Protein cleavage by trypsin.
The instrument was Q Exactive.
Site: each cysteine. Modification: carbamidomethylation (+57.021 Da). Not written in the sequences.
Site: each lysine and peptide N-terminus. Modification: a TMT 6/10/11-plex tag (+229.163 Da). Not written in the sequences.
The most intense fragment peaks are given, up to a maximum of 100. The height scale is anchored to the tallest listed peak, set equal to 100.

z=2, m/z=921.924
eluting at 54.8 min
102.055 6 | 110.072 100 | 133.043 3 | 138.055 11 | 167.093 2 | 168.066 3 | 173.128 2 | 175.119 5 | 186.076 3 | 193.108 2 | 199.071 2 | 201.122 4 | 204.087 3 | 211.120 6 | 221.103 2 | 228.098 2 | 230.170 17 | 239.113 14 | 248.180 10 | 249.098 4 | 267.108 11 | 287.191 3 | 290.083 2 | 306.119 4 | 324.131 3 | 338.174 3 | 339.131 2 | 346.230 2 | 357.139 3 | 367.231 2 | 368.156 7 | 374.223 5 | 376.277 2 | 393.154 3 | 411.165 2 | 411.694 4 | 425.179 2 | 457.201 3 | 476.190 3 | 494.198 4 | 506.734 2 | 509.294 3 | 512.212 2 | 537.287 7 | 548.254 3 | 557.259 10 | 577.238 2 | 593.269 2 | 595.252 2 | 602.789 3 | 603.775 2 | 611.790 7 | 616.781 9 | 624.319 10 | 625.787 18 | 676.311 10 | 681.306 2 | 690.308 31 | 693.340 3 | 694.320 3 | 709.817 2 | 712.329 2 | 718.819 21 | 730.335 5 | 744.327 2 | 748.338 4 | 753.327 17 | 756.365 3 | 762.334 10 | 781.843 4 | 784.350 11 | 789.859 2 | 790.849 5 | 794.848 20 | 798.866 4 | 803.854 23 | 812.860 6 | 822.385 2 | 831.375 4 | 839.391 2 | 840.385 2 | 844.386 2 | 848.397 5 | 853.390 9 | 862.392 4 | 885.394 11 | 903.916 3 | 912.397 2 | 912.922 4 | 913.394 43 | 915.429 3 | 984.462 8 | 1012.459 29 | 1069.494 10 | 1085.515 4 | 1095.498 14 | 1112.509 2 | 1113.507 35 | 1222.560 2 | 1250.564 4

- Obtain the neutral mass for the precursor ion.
  The value is 1841.833 Da, the product of (m/z − 1.00728) and 2.

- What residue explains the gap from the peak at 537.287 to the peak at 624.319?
  Difference 87.032, in line with serine (S) (residue mass 87.032).

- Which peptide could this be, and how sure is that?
  GSYSCEVTHEGSTVT
ID confidence: 0.99

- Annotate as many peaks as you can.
  102.055 is y1-H2O+, 110.072 is imm. H, 133.043 is imm. C(cam), 201.122 is y2-H2O+, 211.120 is int TH-CO, 221.103 is int TH-H2O, 230.170 is whole tag, 239.113 is int TH, 249.098 is int HE-H2O, 267.108 is int HE, 287.191 is b1+, 290.083 is int CE, 306.119 is int HEG-H2O, 324.131 is int HEG, 346.230 is a2+, 368.156 is int THE, 374.223 is b2+, 411.165 is int HEGS, 425.179 is int THEG, 509.294 is a3+, 537.287 is b3+, 616.781 is b9-H2O++, 624.319 is b4+, 625.787 is b9++, 681.306 is b10-H2O++, 690.308 is b10++, 709.817 is b11-H2O++, 712.329 is y7-H2O+, 718.819 is b11++, 730.335 is y7+, 753.327 is b12-H2O++, 762.334 is b12++, 784.350 is b5+, 803.854 is b13-H2O++, 812.860 is b13++, 853.390 is b14-H2O++, 862.392 is b14++, 885.394 is a6+, 912.922 is prec-H2O++, 913.394 is b6+, 984.462 is a7+, 1012.459 is b7+, 1085.515 is a8+, 1095.498 is b8-H2O+, 1113.507 is b8+, 1250.564 is b9+

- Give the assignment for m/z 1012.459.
  The peak at m/z 1012.459 is b7+: the first 7 residues (GSYSCEV), charge 1+.

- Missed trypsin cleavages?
  Missed sites: 0.

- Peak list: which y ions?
  y7.

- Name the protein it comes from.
  Ig-like domain-containing protein (A5PK72), residues 213 to 227 (not unique: other genes encoding it, 10).